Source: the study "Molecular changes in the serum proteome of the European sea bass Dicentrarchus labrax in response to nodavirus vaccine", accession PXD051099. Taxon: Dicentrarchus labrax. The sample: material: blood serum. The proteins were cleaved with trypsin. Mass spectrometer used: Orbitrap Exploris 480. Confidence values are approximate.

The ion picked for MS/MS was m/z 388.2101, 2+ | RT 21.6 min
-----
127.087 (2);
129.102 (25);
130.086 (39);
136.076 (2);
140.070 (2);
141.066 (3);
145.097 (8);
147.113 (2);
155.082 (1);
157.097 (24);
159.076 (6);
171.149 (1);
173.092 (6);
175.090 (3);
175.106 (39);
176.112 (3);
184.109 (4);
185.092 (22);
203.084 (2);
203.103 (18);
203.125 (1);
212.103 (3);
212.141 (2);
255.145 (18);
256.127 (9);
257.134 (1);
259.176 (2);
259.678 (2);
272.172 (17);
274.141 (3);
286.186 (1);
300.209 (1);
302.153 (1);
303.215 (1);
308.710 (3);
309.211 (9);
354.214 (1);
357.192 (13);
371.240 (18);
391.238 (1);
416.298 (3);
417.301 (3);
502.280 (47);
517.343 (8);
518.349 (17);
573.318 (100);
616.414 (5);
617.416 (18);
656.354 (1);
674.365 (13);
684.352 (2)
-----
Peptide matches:
- TTAMVPR (secure)
Monoisotopic mass: 774.4058 Da; Backbone bonds with an ion: 5 of 6; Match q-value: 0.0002; Source protein: Angiotensinogen (agt, A0A8C4E112); Precursor neutral mass: 774.406 Da; Stretches of unproven order: P6-R7
Peak annotations:
272.172 y2
371.240 y3
502.280 y4
573.318 y5
674.365 y6
203.103 b2
274.141 b3
255.145 y2-NH3
354.214 y3-NH3
656.354 y6-H2O
185.092 b2-H2O
256.127 b3-H2O
175.106 a2
145.097 internal-TA-CO
155.082 internal-TA-H2O
173.092 internal-TA
175.090 internal-AM-CO
203.084 internal-AM
302.153 internal-AMV
176.112 a2 M+1